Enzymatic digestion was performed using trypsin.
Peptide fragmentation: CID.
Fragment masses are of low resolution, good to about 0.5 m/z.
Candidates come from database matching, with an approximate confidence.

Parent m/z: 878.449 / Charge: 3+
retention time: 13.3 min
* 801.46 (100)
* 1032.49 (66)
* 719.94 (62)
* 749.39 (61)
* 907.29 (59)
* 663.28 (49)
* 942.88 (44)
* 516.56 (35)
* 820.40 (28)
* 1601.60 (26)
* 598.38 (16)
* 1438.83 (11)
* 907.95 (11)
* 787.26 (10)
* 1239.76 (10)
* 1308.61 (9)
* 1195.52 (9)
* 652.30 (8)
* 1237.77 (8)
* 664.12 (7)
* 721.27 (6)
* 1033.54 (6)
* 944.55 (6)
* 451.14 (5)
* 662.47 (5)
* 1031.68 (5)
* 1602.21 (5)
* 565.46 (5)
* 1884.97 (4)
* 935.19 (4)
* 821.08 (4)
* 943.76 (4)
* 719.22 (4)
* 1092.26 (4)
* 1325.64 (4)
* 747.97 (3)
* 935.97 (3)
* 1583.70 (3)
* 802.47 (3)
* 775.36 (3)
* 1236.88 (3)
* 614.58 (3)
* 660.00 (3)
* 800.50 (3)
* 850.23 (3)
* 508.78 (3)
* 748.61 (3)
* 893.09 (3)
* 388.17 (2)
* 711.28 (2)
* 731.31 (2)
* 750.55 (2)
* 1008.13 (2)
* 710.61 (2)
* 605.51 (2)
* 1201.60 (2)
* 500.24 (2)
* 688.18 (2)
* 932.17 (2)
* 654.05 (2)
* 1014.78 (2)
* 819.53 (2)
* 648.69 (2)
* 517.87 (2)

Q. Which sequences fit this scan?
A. [iTRAQ8plex]-RSEEFQEDIYPDAPSNK[iTRAQ8plex] (confidence 99%)

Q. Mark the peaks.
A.
  451.14 y1
  516.56 y7^2
  598.38 y8^2
  652.30 y3
  663.28 b8^2
  719.94 b9^2
  731.31 y4-18
  749.39 y4
  750.55 y4+i
  801.46 b10^2
  820.40 y5
  907.29 b12^2
  942.88 b13^2
  1032.49 y7
  1033.54 y7+i
  1195.52 y8
  1308.61 y9
  1325.64 b8
  1438.83 b9
  1583.70 b10-18
  1601.60 b10

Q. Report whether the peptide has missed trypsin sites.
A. Yes, 1: after R1.

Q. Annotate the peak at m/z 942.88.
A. m/z 942.88 is b13^2: the first 13 residues (RSEEFQEDIYPDA), charge 2+.

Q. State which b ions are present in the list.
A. b8, b9, b10, b12 and b13.

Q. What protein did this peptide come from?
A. Coronin-like protein (CRN1, Q06440), residues 362 to 378.